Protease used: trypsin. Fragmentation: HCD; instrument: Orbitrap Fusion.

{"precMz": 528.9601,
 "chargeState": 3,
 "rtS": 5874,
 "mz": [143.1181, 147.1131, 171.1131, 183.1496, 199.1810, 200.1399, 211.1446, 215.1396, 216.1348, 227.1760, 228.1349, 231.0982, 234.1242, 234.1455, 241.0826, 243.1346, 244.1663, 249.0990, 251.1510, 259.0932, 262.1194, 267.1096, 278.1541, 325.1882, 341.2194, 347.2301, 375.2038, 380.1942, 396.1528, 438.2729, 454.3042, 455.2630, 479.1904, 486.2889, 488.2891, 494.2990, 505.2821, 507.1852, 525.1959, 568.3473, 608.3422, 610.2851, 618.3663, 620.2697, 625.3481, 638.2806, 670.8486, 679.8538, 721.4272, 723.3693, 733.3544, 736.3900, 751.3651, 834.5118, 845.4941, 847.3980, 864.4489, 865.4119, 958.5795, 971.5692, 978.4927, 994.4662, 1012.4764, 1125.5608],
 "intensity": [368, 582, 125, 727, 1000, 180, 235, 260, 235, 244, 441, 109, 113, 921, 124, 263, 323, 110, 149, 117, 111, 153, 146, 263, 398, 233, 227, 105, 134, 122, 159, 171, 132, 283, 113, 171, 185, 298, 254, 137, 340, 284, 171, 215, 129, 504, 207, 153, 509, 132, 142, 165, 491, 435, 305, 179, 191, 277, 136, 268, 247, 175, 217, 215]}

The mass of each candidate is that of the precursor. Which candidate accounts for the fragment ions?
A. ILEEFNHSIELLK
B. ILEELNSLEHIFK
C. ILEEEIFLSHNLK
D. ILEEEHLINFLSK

D fits best. b and y ions matched: 4 for A, 4 for B, 6 for C and 14 for D.

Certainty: 0.99
Fragment assignments: y1 147.11 | a2 199.18 | y2-H2O 216.13 | b2 227.18 | y2 234.15 | int(LIN) 341.22 | y3 347.23 | int(INF) 375.20 | int(EHL) 380.19 | int(EEH) 396.15 | y8^2+ 486.29 | int(LINF) 488.29 | y4 494.30 | int(EEEH) 525.20 | y5 608.34 | y11-H2O^2+ 670.85 | y11^2+ 679.85 | y6 721.43 | a6 723.37 | b6-H2O 733.35 | y12^2+ 736.39 | b6 751.37 | y7 834.51 | b7 864.45 | y8 971.57